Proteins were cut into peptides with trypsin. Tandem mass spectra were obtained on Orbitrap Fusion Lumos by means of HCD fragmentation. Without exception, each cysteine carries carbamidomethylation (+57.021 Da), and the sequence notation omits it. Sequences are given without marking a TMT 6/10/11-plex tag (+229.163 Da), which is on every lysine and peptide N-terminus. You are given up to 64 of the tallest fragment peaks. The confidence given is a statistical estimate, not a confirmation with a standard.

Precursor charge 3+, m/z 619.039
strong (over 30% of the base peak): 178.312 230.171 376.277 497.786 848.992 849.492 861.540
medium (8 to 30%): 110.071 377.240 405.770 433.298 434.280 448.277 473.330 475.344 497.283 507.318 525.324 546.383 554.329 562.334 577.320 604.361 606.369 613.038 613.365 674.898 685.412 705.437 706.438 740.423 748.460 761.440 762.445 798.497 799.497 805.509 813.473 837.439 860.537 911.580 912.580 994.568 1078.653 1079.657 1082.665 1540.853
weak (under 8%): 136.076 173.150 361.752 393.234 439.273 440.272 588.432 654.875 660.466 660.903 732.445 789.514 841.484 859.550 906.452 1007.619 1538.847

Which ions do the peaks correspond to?
b4++ = 497.786; whole tag = 230.171; y1 = 376.277; y5 = 861.540; y2 = 507.318; b7++ = 674.898; precursor-NH3+++ = 613.365; b5++ = 554.329; y4 = 748.460; precursor-H2O+++ = 613.038; b4 = 994.568; b8++ = 740.423; b1 = 393.234; b3++ = 440.272; imm(Y) = 136.076

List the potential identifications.
YKEDIQLMK
ID confidence: very high
Looks chimeric with: FAEALVK, charge 2, m/z 618.39; its peaks: b2 = 448.277; y2 = 475.344; b3 = 577.320; y3 = 588.432; b5 = 761.440; y6 = 859.550